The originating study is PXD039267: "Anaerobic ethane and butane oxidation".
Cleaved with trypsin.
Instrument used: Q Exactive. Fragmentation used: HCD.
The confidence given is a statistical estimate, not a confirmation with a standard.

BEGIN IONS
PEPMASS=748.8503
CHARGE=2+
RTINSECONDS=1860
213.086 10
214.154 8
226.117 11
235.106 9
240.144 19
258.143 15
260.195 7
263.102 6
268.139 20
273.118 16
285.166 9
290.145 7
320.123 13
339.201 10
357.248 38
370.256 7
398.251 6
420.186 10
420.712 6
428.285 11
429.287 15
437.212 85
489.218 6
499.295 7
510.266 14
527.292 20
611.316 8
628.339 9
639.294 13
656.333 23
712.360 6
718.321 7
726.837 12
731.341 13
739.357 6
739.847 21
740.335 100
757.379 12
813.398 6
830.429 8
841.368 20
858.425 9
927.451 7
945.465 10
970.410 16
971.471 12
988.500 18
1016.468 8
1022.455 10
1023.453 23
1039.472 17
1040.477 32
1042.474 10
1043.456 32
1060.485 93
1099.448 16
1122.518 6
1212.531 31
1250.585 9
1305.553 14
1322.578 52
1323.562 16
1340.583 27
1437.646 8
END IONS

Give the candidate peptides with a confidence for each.
RQIEETTSDFDR (near certain)

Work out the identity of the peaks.
b9	1060.485
y3	437.212
b11	1322.578
b9-NH3	1043.456
y10	1212.531
y11	1340.583
b5	656.333
parent-H2O++	739.847
b2-NH3	268.139
y7	841.368
b4	527.292
y8	970.410
y11-NH3	1323.562
y2-NH3	273.118
y9	1099.448
b11-NH3	1305.553
b4-NH3	510.266
b6	757.379
y3-NH3	420.186
b8	945.465
b9-H2O	1042.474
internal DF-CO	235.106
a5	628.339
b2	285.166
b7	858.425
a7	830.429
b8-H2O	927.451
y2	290.145
a3	370.256
a4	499.295
internal DF	263.102
b3	398.251
b7-H2O++	420.712

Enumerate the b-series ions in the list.
b2, b3, b4, b5, b6, b7, b8, b9 and b11.

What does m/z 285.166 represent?
That peak, m/z 285.166, is b2: the first 2 residues (RQ), charge 1+.

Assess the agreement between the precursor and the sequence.
Computed m/z 748.8524, giving -2.8 ppm error.

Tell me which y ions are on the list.
y2, y3, y7, y8, y9, y10 and y11.